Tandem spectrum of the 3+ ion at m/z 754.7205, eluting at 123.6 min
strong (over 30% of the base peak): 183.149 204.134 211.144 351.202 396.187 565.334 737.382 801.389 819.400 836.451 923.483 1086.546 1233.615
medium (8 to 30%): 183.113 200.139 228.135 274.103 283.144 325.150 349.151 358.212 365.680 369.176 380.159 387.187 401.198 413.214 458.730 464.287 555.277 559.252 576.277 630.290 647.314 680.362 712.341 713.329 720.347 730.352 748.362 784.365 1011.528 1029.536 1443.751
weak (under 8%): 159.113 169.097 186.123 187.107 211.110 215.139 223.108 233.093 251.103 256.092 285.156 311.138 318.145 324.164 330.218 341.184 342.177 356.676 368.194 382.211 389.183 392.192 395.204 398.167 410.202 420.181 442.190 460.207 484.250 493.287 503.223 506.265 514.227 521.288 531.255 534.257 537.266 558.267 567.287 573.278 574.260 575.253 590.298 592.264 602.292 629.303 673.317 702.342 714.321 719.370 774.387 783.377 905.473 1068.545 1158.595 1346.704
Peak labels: 169.097 -> int(AP), 183.149 -> int(PL-CO), 186.123 -> y2-H2O, 187.107 -> y2-NH3, 200.139 -> a2, 204.134 -> y2, 211.110 -> b2-NH3, 211.144 -> int(PL), 215.139 -> int(TL), 223.108 -> int(YS-CO), 228.135 -> b2, 233.093 -> int(YS-H2O), 251.103 -> int(YS), 256.092 -> int(GDT-H2O), 274.103 -> int(GDT), 283.144 -> int(FY-CO), 285.156 -> int(VNA), 311.138 -> int(FY), 324.164 -> b3-H2O, 325.150 -> b3-NH3, 341.184 -> int(ATAP), 342.177 -> b3, 349.151 -> int(NAY), 351.202 -> y3, 358.212 -> int(PLF), 387.187 -> int(GDTL), 395.204 -> b4-H2O, 396.187 -> b4-NH3, 413.214 -> b4, 464.287 -> y4, 558.267 -> b5-H2O, 559.252 -> b5-NH3, 565.334 -> y5, 576.277 -> b5, 629.303 -> b6-H2O, 630.290 -> b6-NH3, 647.314 -> b6, 680.362 -> y6, 719.370 -> y7-H2O, 730.352 -> b7-H2O, 737.382 -> y7, 748.362 -> b7, 801.389 -> b8-H2O, 819.400 -> b8, 836.451 -> y8, 905.473 -> y9-H2O, 923.483 -> y9, 1011.528 -> b10-H2O, 1029.536 -> b10, 1068.545 -> y10-H2O, 1086.546 -> y10, 1158.595 -> b11-H2O, 1233.615 -> y11, 1346.704 -> y12, 1443.751 -> y13
Rank 1: QVNAYATAPLFYSVGDTLFGK, probability 0.99
Modified residues: none
Explained intensity: 77%
Protein match: Maltose/maltodextrin ABC transporter, sugar-binding protein MalX (malX, Q8DT28)
Organism: Streptococcus mutans
Neutral mass: 2261.140 Da

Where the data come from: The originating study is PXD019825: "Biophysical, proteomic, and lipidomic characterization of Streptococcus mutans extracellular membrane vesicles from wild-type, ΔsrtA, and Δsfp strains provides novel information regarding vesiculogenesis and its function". The sample material stems from Streptococcus mutans serotype C. The protease here was trypsin. Mass spectrometer used: Q Exactive HF.